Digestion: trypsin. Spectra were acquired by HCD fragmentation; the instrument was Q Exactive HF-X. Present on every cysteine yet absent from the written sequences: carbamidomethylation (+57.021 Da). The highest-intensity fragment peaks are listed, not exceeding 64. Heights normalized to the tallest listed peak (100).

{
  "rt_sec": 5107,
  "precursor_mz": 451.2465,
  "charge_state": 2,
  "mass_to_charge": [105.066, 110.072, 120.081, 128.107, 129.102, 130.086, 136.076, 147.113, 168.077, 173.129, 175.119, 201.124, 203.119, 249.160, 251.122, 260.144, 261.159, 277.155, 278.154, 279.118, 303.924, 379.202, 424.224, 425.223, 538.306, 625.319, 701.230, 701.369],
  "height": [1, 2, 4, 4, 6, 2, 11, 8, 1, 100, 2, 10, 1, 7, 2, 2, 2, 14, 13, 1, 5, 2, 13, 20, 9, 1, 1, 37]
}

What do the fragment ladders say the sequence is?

The precursor at m/z 451.2465, charge 2+, has a neutral mass of 900.478 Da.

y series, reading in from the C-terminus, initial value water plus a proton (19.018):
y1 147.113: +128.095 = K
y2 278.154: +131.041 = M
y3 425.223: +147.069 = F
y4 538.306: +113.083 = L/I
y5 701.369: +163.063 = Y
End of the y ladder to MH+: 200.12 = a gap that may be L/I + S, or T + V (this step gives no order)

Result: [200.12 Da]YLFMK, incomplete where a mass is shown. Leu and Ile weigh the same, so both are written L.

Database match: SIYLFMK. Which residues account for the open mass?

SI accounts for the 200.12 gap (calc. 200.116).
Peptide mass: 900.478 Da (calculated).

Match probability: 0.99
Interpreted peaks: {"173.129": "a2", "701.369": "y5", "425.223": "y3", "277.155": "internal IY", "278.154": "y2", "424.224": "internal YLF", "136.076": "imm Y", "201.124": "b2", "538.306": "y4", "147.113": "y1", "249.160": "internal IY-CO", "129.102": "y1-H2O", "120.081": "imm F", "130.086": "y1-NH3", "251.122": "internal FM-CO", "261.159": "internal LF", "260.144": "y2-H2O", "279.118": "internal FM"}